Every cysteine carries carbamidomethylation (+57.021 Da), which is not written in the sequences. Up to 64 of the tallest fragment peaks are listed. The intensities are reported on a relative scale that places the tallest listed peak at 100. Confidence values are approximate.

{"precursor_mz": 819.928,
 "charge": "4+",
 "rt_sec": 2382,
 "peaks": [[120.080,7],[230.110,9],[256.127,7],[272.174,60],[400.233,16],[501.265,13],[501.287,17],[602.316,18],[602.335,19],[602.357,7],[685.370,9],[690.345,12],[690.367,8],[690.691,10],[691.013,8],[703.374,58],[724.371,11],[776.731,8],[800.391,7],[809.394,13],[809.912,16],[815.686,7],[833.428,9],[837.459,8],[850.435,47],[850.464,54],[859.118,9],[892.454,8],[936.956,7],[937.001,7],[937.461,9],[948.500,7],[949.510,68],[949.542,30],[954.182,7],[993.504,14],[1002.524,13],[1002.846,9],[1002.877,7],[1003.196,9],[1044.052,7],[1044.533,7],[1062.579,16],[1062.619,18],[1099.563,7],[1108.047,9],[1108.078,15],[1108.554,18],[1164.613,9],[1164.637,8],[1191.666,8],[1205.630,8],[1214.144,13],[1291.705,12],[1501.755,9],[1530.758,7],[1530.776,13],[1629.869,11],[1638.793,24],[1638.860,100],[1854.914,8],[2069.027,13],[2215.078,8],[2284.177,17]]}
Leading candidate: LSKEEHITGVEGSYSPSALTQIVFTTTQPR [0.90]
Mods: none; Bonds covered: 14 of 29; Protein's organism: Mus musculus; Precursor neutral mass: 3275.683 Da
Assigned peaks: F immonium 120.080 | y_2 272.174 | y_3 400.233 | y_4 501.287 | y_5 602.335 | y_6-H2O 685.370 | y_6 703.374 | b_6 724.371 | b_22³⁺ 776.731 | b_15-H2O²⁺ 800.391 | b_15²⁺ 809.394 | y_7-NH3 833.428 | b_7 837.459 | y_7 850.435 | b_25³⁺ 892.454 | b_18²⁺ 936.956 | b_18²⁺ M+1 937.461 | y_8 949.510 | b_19²⁺ 993.504 | b_28³⁺ 1002.524 | y_9 1062.579 | b_21²⁺ 1108.047 | b_21²⁺ M+1 1108.554 | b_11-H2O 1205.630 | b_23²⁺ 1214.144 | y_11 1291.705 | b_14 1530.758 | b_18-H2O 1854.914 | b_20-H2O 2069.027 | b_21 2215.078

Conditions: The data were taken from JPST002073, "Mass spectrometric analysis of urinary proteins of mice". Organism of origin: Mus musculus. Conditions of this sample: material: urine. The protease used was trypsin. What were the spectra measured on? TripleTOF 5600.